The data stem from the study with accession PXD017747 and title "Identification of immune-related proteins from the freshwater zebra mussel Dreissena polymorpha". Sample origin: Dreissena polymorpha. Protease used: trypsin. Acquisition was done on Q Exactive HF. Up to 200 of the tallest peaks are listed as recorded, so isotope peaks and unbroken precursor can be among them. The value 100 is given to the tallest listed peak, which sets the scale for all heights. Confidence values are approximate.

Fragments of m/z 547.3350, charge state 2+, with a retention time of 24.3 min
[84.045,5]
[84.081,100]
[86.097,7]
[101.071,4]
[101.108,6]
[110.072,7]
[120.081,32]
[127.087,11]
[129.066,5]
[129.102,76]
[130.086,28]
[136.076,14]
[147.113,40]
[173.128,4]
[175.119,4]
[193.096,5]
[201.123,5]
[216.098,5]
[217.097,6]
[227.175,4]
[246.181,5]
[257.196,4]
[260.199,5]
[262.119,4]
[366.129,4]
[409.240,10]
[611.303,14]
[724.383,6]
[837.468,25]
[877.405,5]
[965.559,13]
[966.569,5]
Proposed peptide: KKLISDYVK
Posterior probability: 99%
PTMs: none
Molecular formula: C51H88N12O14
Calculated monoisotopic mass: 1092.6543 Da
Explained intensity: 76%
Backbone bonds with an ion: 7 of 8
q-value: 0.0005
Observed mass: 1092.655 Da
Order not shown by the fragments: S5-D6
Interpreted peaks: {"84.08": "imm. K-NH3", "86.10": "imm. L/I", "101.11": "a1", "129.10": "y1-H2O", "130.09": "y1-NH3", "136.08": "imm. Y", "147.11": "y1", "246.18": "y2", "257.20": "b2", "366.13": "SDY internal", "409.24": "y3", "611.30": "y5", "724.38": "y6", "837.47": "y7", "965.56": "y8", "966.57": "y8 isotope"}